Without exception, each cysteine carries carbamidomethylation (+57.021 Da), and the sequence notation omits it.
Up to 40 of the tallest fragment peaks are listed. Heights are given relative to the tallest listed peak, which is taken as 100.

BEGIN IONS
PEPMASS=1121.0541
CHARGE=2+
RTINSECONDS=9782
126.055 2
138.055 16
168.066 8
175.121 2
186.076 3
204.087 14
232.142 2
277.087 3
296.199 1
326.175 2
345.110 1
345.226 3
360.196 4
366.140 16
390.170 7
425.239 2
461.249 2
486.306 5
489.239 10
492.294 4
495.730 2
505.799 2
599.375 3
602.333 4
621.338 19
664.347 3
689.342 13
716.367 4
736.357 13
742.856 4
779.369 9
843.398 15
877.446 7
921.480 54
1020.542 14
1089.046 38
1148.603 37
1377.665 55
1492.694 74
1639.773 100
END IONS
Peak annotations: 175.121 [y1], 232.142 [y2], 277.087 [int(M(+15.99)E)], 296.199 [b3-CH4SO], 345.226 [y3], 360.196 [b3], 390.170 [int(IM(+15.99)E)], 425.239 [b4-CH4SO], 489.239 [b4], 492.294 [y4], 602.333 [b5], 621.338 [y5], 689.342 [y12 2+], 736.357 [y6], 921.480 [y8], 1020.542 [y9], 1089.046 [precursor-CH4SO 2+], 1148.603 [y10], 1377.665 [y12], 1492.694 [y13], 1639.773 [y14]
Top candidate: VIM(+15.99)ELFDNDQVGKDEFLGR
Reliability: near certain, 99%
Modifications: oxidation on M3
Precursor mass error: +6.8 ppm
Cleavages seen: 14 of 18
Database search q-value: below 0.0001
Protein match: Myoferlin (MYOF, Q9NZM1)
Stretches of unproven order: V1-M3, N8-D9, G12-K13

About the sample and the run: The study covers Homo sapiens and Toxoplasma gondii RH. The digesting enzyme was trypsin. Acquired on Q Exactive HF.